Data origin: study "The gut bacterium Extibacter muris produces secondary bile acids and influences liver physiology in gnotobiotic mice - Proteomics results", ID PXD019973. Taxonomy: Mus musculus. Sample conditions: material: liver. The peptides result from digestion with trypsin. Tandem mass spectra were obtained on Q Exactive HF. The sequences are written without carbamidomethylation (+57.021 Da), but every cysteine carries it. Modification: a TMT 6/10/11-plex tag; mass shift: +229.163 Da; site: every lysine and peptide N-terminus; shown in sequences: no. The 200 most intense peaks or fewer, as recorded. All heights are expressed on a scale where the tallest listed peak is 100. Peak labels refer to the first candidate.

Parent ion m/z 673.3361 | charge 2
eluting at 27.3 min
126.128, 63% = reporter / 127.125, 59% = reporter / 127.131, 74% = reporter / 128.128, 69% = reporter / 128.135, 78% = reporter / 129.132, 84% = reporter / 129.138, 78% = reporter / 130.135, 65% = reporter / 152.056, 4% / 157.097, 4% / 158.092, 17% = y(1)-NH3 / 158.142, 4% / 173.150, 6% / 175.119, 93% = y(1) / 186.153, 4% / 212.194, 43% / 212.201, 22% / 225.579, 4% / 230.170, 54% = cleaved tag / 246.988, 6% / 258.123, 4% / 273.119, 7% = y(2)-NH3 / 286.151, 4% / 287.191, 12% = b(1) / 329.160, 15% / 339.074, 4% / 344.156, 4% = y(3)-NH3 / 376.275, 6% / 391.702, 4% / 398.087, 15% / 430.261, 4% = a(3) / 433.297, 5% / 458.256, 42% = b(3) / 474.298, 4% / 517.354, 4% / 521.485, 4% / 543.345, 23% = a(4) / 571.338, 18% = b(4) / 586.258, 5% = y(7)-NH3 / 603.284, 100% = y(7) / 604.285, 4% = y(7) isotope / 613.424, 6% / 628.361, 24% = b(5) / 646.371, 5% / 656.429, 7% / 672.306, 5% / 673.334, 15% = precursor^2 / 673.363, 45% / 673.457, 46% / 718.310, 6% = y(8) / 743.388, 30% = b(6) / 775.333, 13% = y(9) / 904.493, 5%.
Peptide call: GGNIGDGGGAADR
Conf.: 0.99
Calculated mass: 1344.6585 Da
Precursor error: -0.6 ppm
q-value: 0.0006
Taxon: Mus musculus
Precursor neutral mass: 1344.658 Da